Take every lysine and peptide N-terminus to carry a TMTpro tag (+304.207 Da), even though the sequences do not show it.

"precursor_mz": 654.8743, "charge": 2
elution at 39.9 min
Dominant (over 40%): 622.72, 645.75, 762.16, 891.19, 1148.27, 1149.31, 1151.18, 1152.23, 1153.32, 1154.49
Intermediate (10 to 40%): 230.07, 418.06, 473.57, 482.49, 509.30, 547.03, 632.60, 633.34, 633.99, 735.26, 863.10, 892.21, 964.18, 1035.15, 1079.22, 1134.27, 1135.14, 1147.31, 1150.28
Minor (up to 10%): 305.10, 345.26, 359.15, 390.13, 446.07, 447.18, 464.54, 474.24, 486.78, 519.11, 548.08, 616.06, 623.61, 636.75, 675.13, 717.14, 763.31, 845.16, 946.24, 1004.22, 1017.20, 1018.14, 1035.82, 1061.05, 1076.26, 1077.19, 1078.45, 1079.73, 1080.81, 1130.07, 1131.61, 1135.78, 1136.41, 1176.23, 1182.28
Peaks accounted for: 675.13 y6; 762.16 y7 +S; 891.19 y8 +E; 418.06 b1 +L; 547.03 b2 +E; 633.99 b3 +S; 735.26 b4 +T; 863.10 b5 +Q; 964.18 b6 +T; 1035.15 b7 +A; 1134.27 b8 +V; 616.06 b3-H2O; 717.14 b4-H2O; 845.16 b5-H2O; 946.24 b6-H2O; 1017.20 b7-H2O; 390.13 a1; 519.11 a2; 645.75 precursor-H2O(2+); 548.08 b2 iso1; 763.31 y7 iso1; 892.21 y8 iso1; 1135.14 b8 iso1
Peptide candidates: {"LESTQTAVR": "99%"}
PTMs: only the fixed ones
Monoisotopic mass: 1307.7370 Da
Precursor mass error: -2.2 ppm
Explained intensity: 31%
Bonds covered: 8 of 8
Stretches of unproven order: none

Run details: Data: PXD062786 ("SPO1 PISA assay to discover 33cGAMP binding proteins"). The sample was obtained from Bacillus phage SPO1. Recorded for this sample: material: phage-infected cell lysate; extract: soluble protein after heat treatment (PISA); multiplexed conditions: buffer control, 3′3′-cGAMP 200 µM, 3′3′-cGG 200 µM; heat gradient 48–58 °C. Enzymatic digestion was performed using trypsin. Spectra were recorded on Orbitrap Eclipse using CID fragmentation. Fragment tolerance: 0.5 m/z.